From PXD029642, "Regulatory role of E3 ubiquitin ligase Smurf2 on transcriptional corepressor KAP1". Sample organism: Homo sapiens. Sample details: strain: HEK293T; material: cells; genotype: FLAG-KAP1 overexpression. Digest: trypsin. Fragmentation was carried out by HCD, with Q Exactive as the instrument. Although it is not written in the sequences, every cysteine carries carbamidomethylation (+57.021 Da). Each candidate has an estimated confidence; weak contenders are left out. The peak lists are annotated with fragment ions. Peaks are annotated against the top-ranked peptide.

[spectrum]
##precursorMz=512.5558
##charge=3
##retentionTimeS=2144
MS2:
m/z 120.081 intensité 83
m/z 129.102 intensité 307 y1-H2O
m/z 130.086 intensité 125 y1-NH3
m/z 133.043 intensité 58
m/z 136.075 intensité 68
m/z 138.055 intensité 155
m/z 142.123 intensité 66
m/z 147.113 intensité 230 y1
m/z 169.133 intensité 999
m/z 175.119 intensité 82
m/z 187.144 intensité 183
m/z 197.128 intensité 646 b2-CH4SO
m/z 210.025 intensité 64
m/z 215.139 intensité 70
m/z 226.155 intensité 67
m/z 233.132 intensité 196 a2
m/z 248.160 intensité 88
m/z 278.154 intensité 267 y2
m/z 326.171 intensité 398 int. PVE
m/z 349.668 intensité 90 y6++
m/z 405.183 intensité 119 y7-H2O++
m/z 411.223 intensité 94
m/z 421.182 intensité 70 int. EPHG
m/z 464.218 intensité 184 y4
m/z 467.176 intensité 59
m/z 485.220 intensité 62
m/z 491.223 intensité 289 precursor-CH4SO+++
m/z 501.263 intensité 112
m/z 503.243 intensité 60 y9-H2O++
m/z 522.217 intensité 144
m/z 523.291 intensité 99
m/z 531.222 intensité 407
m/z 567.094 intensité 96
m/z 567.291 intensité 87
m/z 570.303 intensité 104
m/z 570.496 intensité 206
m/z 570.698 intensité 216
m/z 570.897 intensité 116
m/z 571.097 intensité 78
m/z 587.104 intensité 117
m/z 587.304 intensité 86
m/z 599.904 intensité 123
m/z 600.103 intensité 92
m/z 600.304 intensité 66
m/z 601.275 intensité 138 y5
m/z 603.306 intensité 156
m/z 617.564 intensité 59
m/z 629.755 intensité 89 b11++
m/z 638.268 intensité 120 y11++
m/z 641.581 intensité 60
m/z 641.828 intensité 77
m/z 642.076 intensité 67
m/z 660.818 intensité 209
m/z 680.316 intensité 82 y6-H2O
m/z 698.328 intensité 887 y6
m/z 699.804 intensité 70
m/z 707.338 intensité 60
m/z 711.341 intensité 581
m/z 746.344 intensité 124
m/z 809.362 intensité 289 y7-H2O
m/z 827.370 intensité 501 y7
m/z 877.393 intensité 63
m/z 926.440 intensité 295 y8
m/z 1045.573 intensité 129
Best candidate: M(+15.99)IVDPVEPHGEMK + a calcium ion in place of two protons (+37.947 Da) (site open)
Est. probability: 90%
Protein match: Transcription intermediary factor 1-beta (TRIM28, Q13263)
Residues: 378-390
Neutral mass: 1534.646 Da